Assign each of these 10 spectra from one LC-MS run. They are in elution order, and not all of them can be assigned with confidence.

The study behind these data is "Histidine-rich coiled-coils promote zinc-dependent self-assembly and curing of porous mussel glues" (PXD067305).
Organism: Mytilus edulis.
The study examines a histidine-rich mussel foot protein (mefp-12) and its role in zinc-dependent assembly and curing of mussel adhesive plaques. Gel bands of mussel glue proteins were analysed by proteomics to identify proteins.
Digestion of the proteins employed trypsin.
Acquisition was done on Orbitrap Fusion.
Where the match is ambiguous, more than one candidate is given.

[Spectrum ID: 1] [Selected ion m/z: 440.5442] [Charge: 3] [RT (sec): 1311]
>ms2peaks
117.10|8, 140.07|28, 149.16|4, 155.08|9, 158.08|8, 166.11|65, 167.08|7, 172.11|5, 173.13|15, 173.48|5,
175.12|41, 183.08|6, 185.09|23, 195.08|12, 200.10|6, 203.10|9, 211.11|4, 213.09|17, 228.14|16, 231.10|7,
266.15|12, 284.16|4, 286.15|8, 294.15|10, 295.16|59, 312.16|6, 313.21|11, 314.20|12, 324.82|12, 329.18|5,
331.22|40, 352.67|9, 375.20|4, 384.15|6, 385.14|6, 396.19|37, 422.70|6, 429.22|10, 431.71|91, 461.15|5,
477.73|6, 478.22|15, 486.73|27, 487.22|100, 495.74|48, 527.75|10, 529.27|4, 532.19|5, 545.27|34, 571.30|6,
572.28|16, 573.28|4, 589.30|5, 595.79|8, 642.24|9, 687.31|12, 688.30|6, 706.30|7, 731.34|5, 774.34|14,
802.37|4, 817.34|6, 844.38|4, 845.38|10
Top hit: ETVQASDE[+14.0157]DRR (85%); ETVQASDED[+14.0157]RR (5%)
Too few site-determining ions to place the modification firmly.
Error: -0.4 ppm; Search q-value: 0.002; Neutral mass: 1318.611 Da; Residues whose order the peaks leave open: E8-D9
Peak assignments for the first candidate: {"y1": 175.12, "y2": 331.22, "y2++": 166.11, "y4": 589.30, "y4++": 295.16, "y5++": 352.67, "y6++": 396.19, "y7++": 431.71, "y8++": 495.74, "y9++": 545.27, "y10++": 595.79, "b2": 231.10, "y2-H2O": 313.21, "y2-NH3": 314.20, "y3-NH3": 429.22, "y4-H2O": 571.30, "y4-NH3": 572.28, "y4-H2O++": 286.15, "y5-NH3": 687.31, "y6-NH3": 774.34, "y7-NH3": 845.38, "y7-H2O++": 422.70, "y8-H2O++": 486.73, "y8-NH3++": 487.22, "b2-H2O": 213.09, "b3-H2O": 312.16, "a2": 203.10, "int. QA-CO": 172.11, "int. QA": 200.10, "int. VQ": 228.14, "int. TVQ": 329.18, "int. SDE[+14.0157]D": 461.15}

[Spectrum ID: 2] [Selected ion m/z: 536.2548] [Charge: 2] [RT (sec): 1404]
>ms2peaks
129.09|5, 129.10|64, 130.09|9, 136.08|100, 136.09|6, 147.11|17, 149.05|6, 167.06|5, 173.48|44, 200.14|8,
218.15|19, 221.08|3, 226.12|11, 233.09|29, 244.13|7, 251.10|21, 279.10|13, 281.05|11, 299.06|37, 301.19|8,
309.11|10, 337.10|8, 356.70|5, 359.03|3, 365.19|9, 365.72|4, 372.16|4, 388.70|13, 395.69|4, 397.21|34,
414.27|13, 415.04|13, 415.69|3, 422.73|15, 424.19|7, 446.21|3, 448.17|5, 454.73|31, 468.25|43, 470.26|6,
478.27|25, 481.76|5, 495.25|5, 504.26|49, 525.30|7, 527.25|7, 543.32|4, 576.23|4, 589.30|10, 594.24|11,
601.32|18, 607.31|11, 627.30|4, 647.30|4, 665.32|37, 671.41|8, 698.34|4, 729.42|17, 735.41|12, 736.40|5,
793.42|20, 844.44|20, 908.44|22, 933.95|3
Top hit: YDK[+58.0055]ELM[+15.9949]AK (75%)
Neutral mass: 1070.495 Da
Peak assignments: {"y1": 147.11, "y2": 218.15, "y3": 365.19, "y4": 478.27, "y5": 607.31, "y6": 793.42, "y6++": 397.21, "y7": 908.44, "y7++": 454.73, "b2": 279.10, "b4": 594.24, "y1-H2O": 129.10, "y1-NH3": 130.09, "y2-H2O": 200.14, "y3-CH4SO": 301.19, "y4-CH4SO": 414.27, "y5-H2O": 589.30, "y6-CH4SO": 729.42, "y6-NH3++": 388.70, "y7-CH4SO": 844.44, "y7-CH4SO++": 422.73, "y7-NH3++": 446.21, "b3-NH3": 448.17, "b4-H2O": 576.23, "a2": 251.10, "p-CH4SO++": 504.26, "p-H2O++": 527.25, "immonium Y": 136.08}

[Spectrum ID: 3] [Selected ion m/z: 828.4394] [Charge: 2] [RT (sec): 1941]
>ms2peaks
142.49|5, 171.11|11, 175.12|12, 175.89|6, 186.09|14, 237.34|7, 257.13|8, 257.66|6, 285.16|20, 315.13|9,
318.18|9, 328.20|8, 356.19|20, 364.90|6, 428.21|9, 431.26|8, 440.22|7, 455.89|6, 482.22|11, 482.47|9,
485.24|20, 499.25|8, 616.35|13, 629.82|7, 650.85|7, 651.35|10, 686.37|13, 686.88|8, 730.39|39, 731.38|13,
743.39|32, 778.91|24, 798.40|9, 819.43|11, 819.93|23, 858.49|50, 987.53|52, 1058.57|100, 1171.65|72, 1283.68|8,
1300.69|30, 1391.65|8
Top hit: VANAELAEKNANLE[+14.0157]R (90%)
Error: +0.2 ppm; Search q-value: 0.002; Neutral mass: 1654.864 Da; Residues whose order the peaks leave open: A11-N12
Peak assignments: {"y1": 175.12, "y2": 318.18, "y3": 431.26, "y5": 616.35, "y6": 730.39, "y7": 858.49, "y8": 987.53, "y9": 1058.57, "y10": 1171.65, "y11": 1300.69, "y11++": 650.85, "y12++": 686.37, "y13++": 743.39, "y14++": 778.91, "b2": 171.11, "b3": 285.16, "b4": 356.19, "b5": 485.24, "b8": 798.40, "b7-H2O": 651.35, "a4": 328.20, "p-NH3++": 819.93, "int. AN": 186.09, "int. ANA": 257.13, "int. NAE": 315.13}

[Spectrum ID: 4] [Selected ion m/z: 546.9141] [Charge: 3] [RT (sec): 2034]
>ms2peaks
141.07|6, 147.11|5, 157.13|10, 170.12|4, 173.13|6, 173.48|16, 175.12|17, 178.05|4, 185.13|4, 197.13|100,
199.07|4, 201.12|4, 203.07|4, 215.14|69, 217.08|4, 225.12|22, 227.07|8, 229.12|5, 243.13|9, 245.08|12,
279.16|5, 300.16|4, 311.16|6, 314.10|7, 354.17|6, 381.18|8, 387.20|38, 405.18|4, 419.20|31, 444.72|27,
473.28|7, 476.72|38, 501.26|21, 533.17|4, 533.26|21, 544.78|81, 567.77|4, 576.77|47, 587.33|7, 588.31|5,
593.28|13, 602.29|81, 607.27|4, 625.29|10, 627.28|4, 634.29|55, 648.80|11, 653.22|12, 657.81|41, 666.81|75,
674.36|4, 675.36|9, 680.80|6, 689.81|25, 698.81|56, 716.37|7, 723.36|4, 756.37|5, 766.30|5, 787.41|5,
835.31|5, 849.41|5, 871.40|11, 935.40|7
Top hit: ELEDSLDSERE[+14.0157]M[+15.9949]R (65%); ELEDSLDSE[+14.0157]REM[+15.9949]R (15%); ELEDSLDSER[+14.0157]EM[+15.9949]R (10%)
Too few site-determining ions to place the modification firmly.
Neutral mass: 1637.720 Da
Peak assignments for the first candidate: {"y1": 175.12, "y4++": 311.16, "y6++": 419.20, "y7++": 476.72, "y8++": 533.26, "y9++": 576.77, "y10++": 634.29, "y11++": 698.81, "b2": 243.13, "y4-CH4SO++": 279.16, "y6-CH4SO++": 387.20, "y7-NH3": 935.40, "y7-CH4SO++": 444.72, "y8-CH4SO++": 501.26, "y9-CH4SO++": 544.78, "y9-H2O++": 567.77, "y10-CH4SO++": 602.29, "y10-H2O++": 625.29, "y11-CH4SO++": 666.81, "y11-H2O++": 689.81, "b2-H2O": 225.12, "b3-H2O": 354.17, "a2": 215.14}

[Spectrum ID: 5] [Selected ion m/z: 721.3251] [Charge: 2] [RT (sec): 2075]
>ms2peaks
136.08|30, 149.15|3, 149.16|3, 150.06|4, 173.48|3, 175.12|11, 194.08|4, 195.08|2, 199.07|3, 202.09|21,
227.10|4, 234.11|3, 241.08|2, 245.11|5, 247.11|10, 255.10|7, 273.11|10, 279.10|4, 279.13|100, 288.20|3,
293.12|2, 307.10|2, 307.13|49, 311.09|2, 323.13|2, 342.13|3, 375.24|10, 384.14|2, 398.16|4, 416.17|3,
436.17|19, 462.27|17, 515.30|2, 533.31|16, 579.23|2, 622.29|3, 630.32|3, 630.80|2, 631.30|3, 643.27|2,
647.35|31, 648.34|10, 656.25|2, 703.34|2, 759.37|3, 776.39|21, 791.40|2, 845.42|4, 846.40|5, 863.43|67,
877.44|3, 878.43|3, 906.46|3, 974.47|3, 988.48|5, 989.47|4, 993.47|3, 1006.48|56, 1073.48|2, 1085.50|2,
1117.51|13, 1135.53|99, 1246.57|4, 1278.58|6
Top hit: YE[+14.0157]EE[+14.0157]SENASSLR (90%)
Error: -0.8 ppm; Neutral mass: 1440.636 Da; Residues whose order the peaks leave open: none
Peak assignments: {"y1": 175.12, "y2": 288.20, "y3": 375.24, "y4": 462.27, "y5": 533.31, "y6": 647.35, "y7": 776.39, "y8": 863.43, "y9": 1006.48, "y10": 1135.53, "y11": 1278.58, "b2": 307.13, "b3": 436.17, "b4": 579.23, "y5-H2O": 515.30, "y6-NH3": 630.32, "y7-NH3": 759.37, "y8-H2O": 845.42, "y8-NH3": 846.40, "y9-H2O": 988.48, "y10-H2O": 1117.51, "y11-H2O++": 630.80, "a2": 279.13, "int. E[+14.0157]E-CO": 245.11, "int. E[+14.0157]E-H2O": 255.10, "int. E[+14.0157]E": 273.11, "int. E[+14.0157]EE[+14.0157]-H2O": 398.16, "int. E[+14.0157]EE[+14.0157]": 416.17, "immonium Y": 136.08, "y11-H2O++ isotope": 631.30}

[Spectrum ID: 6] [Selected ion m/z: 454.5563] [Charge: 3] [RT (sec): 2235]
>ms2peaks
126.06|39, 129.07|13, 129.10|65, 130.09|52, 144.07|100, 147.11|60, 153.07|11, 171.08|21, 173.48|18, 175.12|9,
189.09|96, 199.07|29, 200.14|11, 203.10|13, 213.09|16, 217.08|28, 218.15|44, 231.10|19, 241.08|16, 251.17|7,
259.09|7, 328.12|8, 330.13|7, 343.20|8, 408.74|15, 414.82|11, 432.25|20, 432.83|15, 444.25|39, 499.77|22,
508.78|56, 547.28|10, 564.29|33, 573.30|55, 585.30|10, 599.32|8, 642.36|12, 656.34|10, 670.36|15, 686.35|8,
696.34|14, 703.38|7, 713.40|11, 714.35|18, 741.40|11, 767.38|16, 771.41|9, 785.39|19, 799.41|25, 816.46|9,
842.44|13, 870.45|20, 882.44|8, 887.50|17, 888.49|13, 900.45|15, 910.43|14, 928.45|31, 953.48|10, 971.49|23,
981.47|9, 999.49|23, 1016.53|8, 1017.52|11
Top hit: DTEEALRDAE[+14.0157]AK (90%)
Error: +0.0 ppm; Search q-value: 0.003; Neutral mass: 1360.647 Da; Residues whose order the peaks leave open: D1-T2, A9-E10
Peak assignments: {"y1": 147.11, "y2": 218.15, "y4": 432.25, "y5": 547.28, "y6": 703.38, "y7": 816.46, "y7++": 408.74, "y8": 887.50, "y8++": 444.25, "y9": 1016.53, "y9++": 508.78, "y10++": 573.30, "b2": 217.08, "y1-H2O": 129.10, "y1-NH3": 130.09, "y2-H2O": 200.14, "y3-H2O": 343.20, "y6-NH3": 686.35, "y9-H2O++": 499.77, "y10-H2O++": 564.29, "b2-H2O": 199.07, "b3-H2O": 328.12, "a2": 189.09, "int. TE-CO": 203.10, "int. TE-H2O": 213.09, "int. TE": 231.10, "int. EE-H2O": 241.08, "int. EE": 259.09, "int. EEA": 330.13}

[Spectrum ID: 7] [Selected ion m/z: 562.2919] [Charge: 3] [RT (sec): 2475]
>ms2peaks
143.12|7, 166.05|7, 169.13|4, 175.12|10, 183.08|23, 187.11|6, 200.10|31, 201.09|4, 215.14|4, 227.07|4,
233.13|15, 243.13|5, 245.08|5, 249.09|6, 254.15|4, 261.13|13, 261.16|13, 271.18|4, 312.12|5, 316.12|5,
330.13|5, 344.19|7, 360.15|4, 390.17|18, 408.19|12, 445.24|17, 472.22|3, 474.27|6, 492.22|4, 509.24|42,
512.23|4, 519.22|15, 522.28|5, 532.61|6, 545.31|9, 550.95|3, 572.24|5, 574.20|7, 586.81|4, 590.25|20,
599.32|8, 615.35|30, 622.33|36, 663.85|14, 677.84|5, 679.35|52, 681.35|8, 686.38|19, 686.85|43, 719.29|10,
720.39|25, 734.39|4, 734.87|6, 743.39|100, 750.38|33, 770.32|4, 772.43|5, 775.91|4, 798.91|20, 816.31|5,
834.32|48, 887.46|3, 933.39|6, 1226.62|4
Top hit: AQLEAERDNLAS[+27.9949]ALR (85%)
Error: -0.1 ppm; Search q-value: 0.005; Neutral mass: 1683.854 Da; Residues whose order the peaks leave open: A1-Q2, N9-L10, S12-L14
Peak assignments: {"y1": 175.12, "y4": 474.27, "y5": 545.31, "y7": 772.43, "y8": 887.46, "y9++": 522.28, "y10++": 586.81, "y11++": 622.33, "y12++": 686.85, "y13++": 743.39, "b2": 200.10, "y2-NH3": 271.18, "y11-NH3": 1226.62, "y12-H2O++": 677.84, "y13-H2O++": 734.39, "y13-NH3++": 734.87, "y14-NH3++": 798.91, "b2-NH3": 183.08, "int. EAE-H2O": 312.12, "int. EAE": 330.13, "int. AERD": 472.22}

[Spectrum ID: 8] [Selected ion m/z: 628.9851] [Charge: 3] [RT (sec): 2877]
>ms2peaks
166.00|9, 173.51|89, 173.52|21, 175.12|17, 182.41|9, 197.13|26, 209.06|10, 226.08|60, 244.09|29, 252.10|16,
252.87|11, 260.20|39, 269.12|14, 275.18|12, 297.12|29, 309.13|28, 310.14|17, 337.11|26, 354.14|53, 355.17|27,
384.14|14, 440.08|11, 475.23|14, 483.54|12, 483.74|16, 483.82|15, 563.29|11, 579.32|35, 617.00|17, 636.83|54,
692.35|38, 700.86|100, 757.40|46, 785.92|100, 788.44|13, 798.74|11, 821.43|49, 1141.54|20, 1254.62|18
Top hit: ENAGLQN[+0.9840]ALREANNELK (75%); ENAGLQNALREANN[+0.9840]ELK (5%); ENAGLQNALREAN[+0.9840]NELK (5%)
Too few site-determining ions to place the modification firmly.
Neutral mass: 1883.933 Da
Peak assignments for the first candidate: {"y2": 260.20, "y10++": 579.32, "y11++": 636.83, "y12++": 700.86, "y13++": 757.40, "y14++": 785.92, "y15++": 821.43, "b2": 244.09, "y12-NH3++": 692.35, "b2-H2O": 226.08, "b3-H2O": 297.12, "b4-H2O": 354.14}

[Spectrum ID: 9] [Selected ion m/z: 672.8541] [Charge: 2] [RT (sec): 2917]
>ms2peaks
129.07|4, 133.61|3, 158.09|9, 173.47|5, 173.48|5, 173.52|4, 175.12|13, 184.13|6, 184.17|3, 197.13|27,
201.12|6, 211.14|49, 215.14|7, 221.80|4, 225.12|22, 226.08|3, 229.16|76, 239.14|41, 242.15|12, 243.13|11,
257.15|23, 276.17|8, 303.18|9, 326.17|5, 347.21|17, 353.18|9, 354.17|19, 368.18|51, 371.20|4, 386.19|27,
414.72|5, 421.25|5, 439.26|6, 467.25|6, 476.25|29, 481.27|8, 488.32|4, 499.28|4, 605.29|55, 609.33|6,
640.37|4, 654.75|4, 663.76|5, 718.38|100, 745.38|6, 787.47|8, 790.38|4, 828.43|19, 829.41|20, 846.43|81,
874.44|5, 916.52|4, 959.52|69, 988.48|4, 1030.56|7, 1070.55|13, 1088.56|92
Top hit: E[+14.0157]LELQLEEATR (90%)
Error: +0.3 ppm; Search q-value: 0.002; Neutral mass: 1343.694 Da; Residues whose order the peaks leave open: E1-L2
Peak assignments: {"y1": 175.12, "y2": 276.17, "y3": 347.21, "y4": 476.25, "y5": 605.29, "y6": 718.38, "y7": 846.43, "y8": 959.52, "y9": 1088.56, "b2": 257.15, "b3": 386.19, "b4": 499.28, "y1-NH3": 158.09, "y7-H2O": 828.43, "y7-NH3": 829.41, "y7-H2O++": 414.72, "y9-H2O": 1070.55, "b2-H2O": 239.14, "b3-H2O": 368.18, "b5-H2O": 609.33, "a2": 229.16, "int. LE-CO": 215.14, "int. LE-H2O": 225.12, "int. LQ": 242.15, "int. LE": 243.13}

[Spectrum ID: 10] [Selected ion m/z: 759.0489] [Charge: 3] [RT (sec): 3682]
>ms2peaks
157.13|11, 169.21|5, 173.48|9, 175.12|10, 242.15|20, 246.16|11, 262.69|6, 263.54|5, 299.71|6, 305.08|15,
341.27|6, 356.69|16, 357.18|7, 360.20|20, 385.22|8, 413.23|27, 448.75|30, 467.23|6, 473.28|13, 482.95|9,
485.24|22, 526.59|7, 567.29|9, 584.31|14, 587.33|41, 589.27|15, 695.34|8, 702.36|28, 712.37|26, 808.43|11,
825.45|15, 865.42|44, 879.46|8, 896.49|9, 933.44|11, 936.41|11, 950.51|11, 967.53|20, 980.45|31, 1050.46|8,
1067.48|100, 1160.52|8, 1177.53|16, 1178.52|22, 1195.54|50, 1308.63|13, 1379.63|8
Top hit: QN[+0.9840]LQVQLAAIQSDYDNLNAR (95%)
Error: +0.4 ppm; Neutral mass: 2274.125 Da; Residues whose order the peaks leave open: Q1-L3
Peak assignments: {"y1": 175.12, "y2": 246.16, "y3": 360.20, "y4": 473.28, "y5": 587.33, "y6": 702.36, "y7": 865.42, "y8": 980.45, "y9": 1067.48, "y10": 1195.54, "y11": 1308.63, "b3": 357.18, "b4": 485.24, "b5": 584.31, "b6": 712.37, "b7": 825.45, "b8": 896.49, "b9": 967.53, "y9-NH3": 1050.46, "y10-H2O": 1177.53, "y10-NH3": 1178.52, "y10-H2O++": 589.27, "b4-H2O": 467.23, "b5-NH3": 567.29, "b6-NH3": 695.34, "b7-NH3": 808.43, "b8-NH3": 879.46, "b9-NH3": 950.51, "int. LQ": 242.15}